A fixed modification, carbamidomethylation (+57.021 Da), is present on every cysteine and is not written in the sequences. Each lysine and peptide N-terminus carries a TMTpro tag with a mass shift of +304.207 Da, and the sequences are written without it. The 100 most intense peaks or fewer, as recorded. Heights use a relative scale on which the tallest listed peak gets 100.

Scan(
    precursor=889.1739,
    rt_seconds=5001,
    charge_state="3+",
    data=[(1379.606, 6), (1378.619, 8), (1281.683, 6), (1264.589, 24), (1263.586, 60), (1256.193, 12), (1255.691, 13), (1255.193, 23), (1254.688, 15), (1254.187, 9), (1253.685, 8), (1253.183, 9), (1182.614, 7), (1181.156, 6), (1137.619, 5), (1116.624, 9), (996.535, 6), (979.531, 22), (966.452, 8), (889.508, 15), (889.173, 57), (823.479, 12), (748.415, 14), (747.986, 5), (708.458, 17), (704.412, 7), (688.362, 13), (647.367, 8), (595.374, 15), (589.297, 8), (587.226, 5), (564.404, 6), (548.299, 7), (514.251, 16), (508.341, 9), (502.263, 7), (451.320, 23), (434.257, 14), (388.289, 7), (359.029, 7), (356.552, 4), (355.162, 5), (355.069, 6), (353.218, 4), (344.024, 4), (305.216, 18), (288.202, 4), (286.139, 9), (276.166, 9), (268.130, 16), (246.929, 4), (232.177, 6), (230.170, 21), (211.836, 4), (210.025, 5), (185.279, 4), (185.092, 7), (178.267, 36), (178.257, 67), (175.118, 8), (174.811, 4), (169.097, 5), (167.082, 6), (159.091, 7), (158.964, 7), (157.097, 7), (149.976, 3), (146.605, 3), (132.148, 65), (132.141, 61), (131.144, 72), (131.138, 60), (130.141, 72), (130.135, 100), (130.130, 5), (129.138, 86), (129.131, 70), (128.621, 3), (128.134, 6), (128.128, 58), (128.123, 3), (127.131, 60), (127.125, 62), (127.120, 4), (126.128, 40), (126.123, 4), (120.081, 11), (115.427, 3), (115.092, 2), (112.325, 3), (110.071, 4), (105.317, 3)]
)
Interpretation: EGGVTFTWVEKDISGK
Estimated confidence: confident
Also possible: none found
PTMs: only the fixed ones | Theoretical neutral mass: 2664.4945 Da | Matched intensity: 67% | Backbone bonds with an ion: 12 of 15 | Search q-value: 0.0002 | From protein: Signal transducer and activator of transcription 3 (Stat3, P42227) | Residues: 616-631 | Taxon: Mus musculus | Measured neutral mass: 2664.500 Da | Residues whose order the peaks leave open: F6-T7, E10-K11
Interpreted peaks:
  130.135 tag reporter
  129.138 tag reporter
  131.144 tag reporter
  130.141 tag reporter
  129.131 tag reporter
  132.148 tag reporter
  127.125 tag reporter
  132.141 tag reporter
  131.138 tag reporter
  127.131 tag reporter
  128.128 tag reporter
  889.173 precursor+++
  126.128 tag reporter
  451.320 y1
  979.531 b12++
  305.216 tag ion
  708.458 y4
  889.508 precursor+++ 13C
  595.374 y3
  748.415 b5
  434.257 b1
  823.479 y5
  120.081 imm. F
  1116.624 y15++
  508.341 y2
  1253.685 a9
  647.367 b4
  548.299 b3
  159.091 imm. W
  1182.614 b8
  1281.683 b9
  128.134 tag reporter
  996.535 b7
  130.130 tag reporter
  127.120 tag reporter
  126.123 tag reporter
  128.123 tag reporter

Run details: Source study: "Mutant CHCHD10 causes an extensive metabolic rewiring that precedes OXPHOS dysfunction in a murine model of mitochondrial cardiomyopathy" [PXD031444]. Sample species: Mus musculus. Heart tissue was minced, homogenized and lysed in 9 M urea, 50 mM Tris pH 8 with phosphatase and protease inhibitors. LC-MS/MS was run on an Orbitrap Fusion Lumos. Sample details: material: heart. The proteins underwent trypsin digestion. For these measurements the instrument was Orbitrap Fusion Lumos and fragmentation was done by HCD.